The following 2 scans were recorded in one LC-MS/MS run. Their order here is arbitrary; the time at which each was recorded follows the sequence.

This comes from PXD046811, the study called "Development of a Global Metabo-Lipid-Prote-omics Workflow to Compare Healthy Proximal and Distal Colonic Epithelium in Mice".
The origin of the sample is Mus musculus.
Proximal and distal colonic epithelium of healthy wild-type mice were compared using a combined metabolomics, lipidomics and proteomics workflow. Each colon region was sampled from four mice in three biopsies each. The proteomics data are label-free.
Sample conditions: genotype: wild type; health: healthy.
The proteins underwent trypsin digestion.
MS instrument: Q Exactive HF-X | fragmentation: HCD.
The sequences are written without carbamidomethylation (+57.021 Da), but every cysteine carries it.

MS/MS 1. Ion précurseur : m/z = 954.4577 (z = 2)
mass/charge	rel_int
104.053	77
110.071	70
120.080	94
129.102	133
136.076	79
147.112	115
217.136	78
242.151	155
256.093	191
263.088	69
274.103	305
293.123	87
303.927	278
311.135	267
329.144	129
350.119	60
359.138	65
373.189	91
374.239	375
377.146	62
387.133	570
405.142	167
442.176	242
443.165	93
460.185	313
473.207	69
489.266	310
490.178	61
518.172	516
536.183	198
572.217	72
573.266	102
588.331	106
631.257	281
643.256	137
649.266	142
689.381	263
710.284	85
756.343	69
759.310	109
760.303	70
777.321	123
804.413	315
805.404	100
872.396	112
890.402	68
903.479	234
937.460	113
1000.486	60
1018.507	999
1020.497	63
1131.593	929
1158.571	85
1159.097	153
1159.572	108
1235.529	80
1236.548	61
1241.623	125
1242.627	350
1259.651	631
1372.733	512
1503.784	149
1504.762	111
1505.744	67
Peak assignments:
* 147.11 = y1 +K
* 374.24 = y4 +GGL
* 489.27 = y5 +N(deam)
* 588.33 = y6 +V
* 689.38 = y7 +T
* 804.41 = y8 +D
* 903.48 = y9 +V
* 1018.51 = y10 +D
* 1131.59 = y11 +I
* 1259.65 = y12 +Q
* 1372.73 = y13 +L
* 1503.78 = y14 +M
* 274.10 = b3 +EGS
* 405.14 = b4 +M
* 536.18 = b5 +M
* 649.27 = b6 +L
* 777.32 = b7 +Q
* 890.40 = b8 +I
* 129.10 = y1-H2O
* 1000.49 = y10-H2O
* 1241.62 = y12-H2O
* 1242.63 = y12-NH3
* 256.09 = b3-H2O
* 387.13 = b4-H2O
* 518.17 = b5-H2O
* 631.26 = b6-H2O
* 759.31 = b7-H2O
* 760.30 = b7-NH3
* 872.40 = b8-H2O
* 377.15 = a4
* 242.15 = LQ internal
* 263.09 = MM internal
* 329.14 = VN(deam)GG internal
* 350.12 = SMM internal
* 373.19 = MLQ internal
* 104.05 = immonium M
Putative peptide: EGSMMLQIDVDTVN(deam)GGLK
Match confidence: 99%
Retention time: 99.5 min

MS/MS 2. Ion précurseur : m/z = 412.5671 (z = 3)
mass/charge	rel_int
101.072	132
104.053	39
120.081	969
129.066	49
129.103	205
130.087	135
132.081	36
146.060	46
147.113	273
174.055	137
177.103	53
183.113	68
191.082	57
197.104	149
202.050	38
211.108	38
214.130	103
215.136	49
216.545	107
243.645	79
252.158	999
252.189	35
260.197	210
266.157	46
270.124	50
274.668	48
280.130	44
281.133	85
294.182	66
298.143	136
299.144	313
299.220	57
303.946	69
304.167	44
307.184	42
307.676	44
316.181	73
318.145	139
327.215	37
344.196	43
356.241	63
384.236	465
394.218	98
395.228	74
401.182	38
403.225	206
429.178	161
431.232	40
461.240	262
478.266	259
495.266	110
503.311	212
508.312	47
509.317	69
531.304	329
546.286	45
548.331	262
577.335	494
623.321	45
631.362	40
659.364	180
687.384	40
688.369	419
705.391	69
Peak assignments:
* 147.11 = y1 +K
* 260.20 = y2 +L
* 478.27 = y3 +W(diox)
* 577.34 = y4 +V
* 705.39 = y5 +Q
* 214.13 = b2 +GR
* 327.22 = b3 +L
* 384.24 = b4 +G
* 531.30 = b5 +F
* 266.16 = b5++
* 659.36 = b6 +Q
* 129.10 = y1-H2O
* 130.09 = y1-NH3
* 461.24 = y3-NH3
* 688.37 = y5-NH3
* 197.10 = b2-NH3
* 299.22 = a3
* 356.24 = a4
* 503.31 = a5
* 318.15 = VW(diox) internal
* 431.23 = VW(diox)L internal
* 101.07 = immonium Q
* 120.08 = immonium F
Putative peptide: GRLGFQVW(diox)LK
Match confidence: 90%
Retention time: 77.4 min